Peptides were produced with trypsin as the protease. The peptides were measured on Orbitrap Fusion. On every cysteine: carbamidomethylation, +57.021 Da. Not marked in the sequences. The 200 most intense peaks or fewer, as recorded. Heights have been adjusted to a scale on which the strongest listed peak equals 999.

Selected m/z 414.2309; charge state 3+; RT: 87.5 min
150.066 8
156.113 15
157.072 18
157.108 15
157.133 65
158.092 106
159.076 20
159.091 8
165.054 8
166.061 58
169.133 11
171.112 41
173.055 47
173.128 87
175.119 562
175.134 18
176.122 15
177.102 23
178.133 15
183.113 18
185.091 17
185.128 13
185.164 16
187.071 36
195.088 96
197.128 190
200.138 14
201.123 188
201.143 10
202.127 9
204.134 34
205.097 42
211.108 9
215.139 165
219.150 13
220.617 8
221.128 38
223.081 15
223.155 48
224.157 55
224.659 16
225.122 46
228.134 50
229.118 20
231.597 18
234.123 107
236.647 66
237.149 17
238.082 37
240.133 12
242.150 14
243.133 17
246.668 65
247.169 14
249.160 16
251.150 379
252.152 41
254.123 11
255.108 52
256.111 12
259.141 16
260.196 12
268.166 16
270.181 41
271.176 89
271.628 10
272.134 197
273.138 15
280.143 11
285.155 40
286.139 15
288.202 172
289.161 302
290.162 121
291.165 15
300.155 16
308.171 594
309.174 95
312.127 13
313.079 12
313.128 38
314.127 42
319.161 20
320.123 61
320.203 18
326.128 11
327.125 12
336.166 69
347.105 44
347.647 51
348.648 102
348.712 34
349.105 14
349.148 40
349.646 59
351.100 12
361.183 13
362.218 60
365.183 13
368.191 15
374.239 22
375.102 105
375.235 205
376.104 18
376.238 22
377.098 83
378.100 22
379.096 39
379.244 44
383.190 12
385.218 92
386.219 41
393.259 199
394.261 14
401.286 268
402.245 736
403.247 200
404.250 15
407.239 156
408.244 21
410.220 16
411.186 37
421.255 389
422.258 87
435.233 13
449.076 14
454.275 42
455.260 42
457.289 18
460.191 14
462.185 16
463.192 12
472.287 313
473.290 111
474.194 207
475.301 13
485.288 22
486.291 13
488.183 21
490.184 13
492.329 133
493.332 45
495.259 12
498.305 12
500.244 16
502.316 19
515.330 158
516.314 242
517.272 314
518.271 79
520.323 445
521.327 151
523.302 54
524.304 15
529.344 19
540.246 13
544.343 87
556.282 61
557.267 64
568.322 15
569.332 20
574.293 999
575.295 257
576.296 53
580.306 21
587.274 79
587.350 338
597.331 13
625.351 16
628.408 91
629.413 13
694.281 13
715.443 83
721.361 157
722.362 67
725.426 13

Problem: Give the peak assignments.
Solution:
m/z 574.293: y5
m/z 402.245: y3
m/z 308.171: b3
m/z 175.119: y1
m/z 520.323: b5
m/z 421.255: b4
m/z 251.150: b2
m/z 517.272: y4
m/z 289.161: y2
m/z 575.295: y5 13C
m/z 403.247: y3 13C
m/z 393.259: a4
m/z 272.134: y2-NH3
m/z 201.123: int(DL-CO)
m/z 721.361: y6
m/z 407.239: int(HGLV)
m/z 521.327: b5 13C
m/z 492.329: a5
m/z 290.162: y2 13C
m/z 158.092: y1-NH3
m/z 195.088: int(HG)
m/z 309.174: b3 13C
m/z 385.218: y3-NH3
m/z 422.258: b4 13C
m/z 518.271: y4 13C
m/z 722.362: y6 13C
m/z 557.267: y5-NH3
m/z 320.123: int(FGD)
m/z 556.282: y5-H2O
m/z 576.296: y5 13C2
m/z 228.134: int(LN)
m/z 223.155: a2
m/z 173.055: int(GD)
m/z 493.332: a5 13C
m/z 205.097: int(FG)
m/z 252.152: b2 13C
m/z 171.112: int(GL)
m/z 270.181: int(GLV)
m/z 386.219: y3-NH3 13C
m/z 177.102: int(FG-CO)
m/z 408.244: int(HGLV) 13C
m/z 229.118: int(DL)
m/z 502.316: b5-H2O
m/z 259.141: y4++
m/z 500.244: y4-NH3
m/z 157.108: y1-H2O
m/z 286.139: int(GDL)
m/z 176.122: y1 13C
m/z 273.138: y2-NH3 13C
m/z 404.250: y3 13C2
m/z 291.165: y2 13C2
m/z 200.138: int(LN-CO)
m/z 394.261: a4 13C
m/z 361.183: y6++
m/z 202.127: int(DL-CO) 13C

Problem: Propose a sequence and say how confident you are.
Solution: LHGLVFGDLNR
Reliability: 0.99

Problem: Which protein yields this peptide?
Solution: Transcriptional regulator, MarR family (SPOA0452, Q5LLB8, Ruegeria pomeroyi), residues 24 to 34.